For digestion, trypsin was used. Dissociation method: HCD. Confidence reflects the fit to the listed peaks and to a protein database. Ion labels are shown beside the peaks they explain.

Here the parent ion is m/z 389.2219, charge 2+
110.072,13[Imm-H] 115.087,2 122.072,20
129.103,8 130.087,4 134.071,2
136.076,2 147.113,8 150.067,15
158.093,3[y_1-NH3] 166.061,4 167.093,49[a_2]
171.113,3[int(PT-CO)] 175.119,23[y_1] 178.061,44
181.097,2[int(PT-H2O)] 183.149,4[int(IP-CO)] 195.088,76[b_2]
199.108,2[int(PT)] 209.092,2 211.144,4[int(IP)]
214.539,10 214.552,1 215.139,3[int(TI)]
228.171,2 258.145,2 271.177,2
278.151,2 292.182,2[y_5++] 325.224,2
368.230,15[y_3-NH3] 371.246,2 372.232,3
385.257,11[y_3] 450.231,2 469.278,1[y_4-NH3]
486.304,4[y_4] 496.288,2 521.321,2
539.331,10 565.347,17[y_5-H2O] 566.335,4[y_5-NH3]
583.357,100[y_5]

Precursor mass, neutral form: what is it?
By the relation M = (m/z − 1.00728) × 2, M is 776.429 Da.

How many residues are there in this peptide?
It contains 7 residues.

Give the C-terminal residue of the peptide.
Arginine (R)

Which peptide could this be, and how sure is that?
HGPTIPR
Confidence: 90%
Next best: none

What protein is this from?
Protein salvador homolog 1 (SAV1, Q9H4B6, Homo sapiens), residues 40 to 46.

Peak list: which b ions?
b2.